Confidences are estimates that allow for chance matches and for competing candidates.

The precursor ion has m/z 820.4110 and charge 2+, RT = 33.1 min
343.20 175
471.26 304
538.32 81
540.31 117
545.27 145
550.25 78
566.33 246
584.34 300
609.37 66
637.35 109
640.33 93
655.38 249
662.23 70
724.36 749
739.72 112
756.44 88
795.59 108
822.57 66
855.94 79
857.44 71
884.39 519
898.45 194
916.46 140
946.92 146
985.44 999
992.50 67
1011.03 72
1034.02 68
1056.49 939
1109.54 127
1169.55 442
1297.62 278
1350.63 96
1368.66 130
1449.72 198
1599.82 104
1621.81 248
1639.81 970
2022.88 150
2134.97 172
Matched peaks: 724.36 y7, 884.39 y8 +C(cam), 985.44 y9 +T, 1056.49 y10 +A, 1169.55 y11 +I, 1297.62 y12 +Q, 1368.66 y13 +A, 343.20 b4, 471.26 b5 +Q, 584.34 b6 +I, 655.38 b7 +A, 916.46 b9 +TC(cam), 1350.63 y13-H2O, 1449.72 y14-H2O, 566.33 b6-H2O, 898.45 b9-H2O, 1639.81 precursor
Sequence: ATVAQIATC(cam)PITGEAH
Reliability: strong, 90%
PTMs: carbamidomethylation on C9; Formula: C69H114N20O24S; Mass error: +2.4 ppm; Intensity explained: 74%; Bonds covered: 7 of 15; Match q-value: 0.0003; Termini: one end was not made by the enzyme; Order not shown by the fragments: A1-V3, P10-H16

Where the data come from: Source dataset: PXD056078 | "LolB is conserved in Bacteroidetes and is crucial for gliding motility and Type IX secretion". Sampled organism(s): Flavobacterium johnsoniae. The peptides result from digestion with trypsin. The instrument was timsTOF Pro.